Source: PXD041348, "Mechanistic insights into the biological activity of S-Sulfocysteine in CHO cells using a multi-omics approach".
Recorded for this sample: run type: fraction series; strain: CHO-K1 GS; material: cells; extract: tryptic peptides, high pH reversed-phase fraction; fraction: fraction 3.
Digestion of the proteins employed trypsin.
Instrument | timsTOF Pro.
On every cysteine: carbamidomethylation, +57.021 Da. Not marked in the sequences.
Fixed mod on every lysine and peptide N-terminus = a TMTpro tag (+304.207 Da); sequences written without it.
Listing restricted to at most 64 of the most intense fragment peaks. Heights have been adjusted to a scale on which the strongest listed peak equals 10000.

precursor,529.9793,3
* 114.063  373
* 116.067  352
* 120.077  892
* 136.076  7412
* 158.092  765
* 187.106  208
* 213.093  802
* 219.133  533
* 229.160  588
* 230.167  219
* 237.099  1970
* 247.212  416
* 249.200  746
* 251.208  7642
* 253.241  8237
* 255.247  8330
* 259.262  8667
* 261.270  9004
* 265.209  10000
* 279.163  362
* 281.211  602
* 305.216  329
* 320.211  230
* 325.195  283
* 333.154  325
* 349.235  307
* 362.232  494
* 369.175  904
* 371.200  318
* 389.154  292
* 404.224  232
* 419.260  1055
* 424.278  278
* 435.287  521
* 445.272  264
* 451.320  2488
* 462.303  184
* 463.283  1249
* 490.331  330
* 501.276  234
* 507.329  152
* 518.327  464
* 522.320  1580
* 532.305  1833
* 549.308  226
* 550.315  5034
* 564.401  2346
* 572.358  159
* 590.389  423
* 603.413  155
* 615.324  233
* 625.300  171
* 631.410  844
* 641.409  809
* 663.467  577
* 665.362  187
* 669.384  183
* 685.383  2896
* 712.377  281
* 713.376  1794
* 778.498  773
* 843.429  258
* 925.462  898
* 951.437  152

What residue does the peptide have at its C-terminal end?
K = lysine.

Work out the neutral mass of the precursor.
The m/z less the proton mass (1.00728), all multiplied by 3, is 1586.916 Da.

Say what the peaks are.
- 136.076: immonium Y
- 305.216: cleaved tag
- 362.232: b1
- 435.287: a2
- 445.272: b2-H2O
- 451.320: y1
- 463.283: b2
- 522.320: a3
- 532.305: b3-H2O
- 550.315: b3
- 564.401: y2
- 663.467: y3
- 685.383: a4
- 713.376: b4
- 778.498: y4
- 925.462: b6

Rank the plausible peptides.
GTSYPDVLK 0.99

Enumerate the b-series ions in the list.
b1, b2, b3, b4 and b6.

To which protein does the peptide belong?
Serine protease 1 (PRSS1, P00760, Bos taurus), residues 151 to 159.

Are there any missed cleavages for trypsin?
There are none.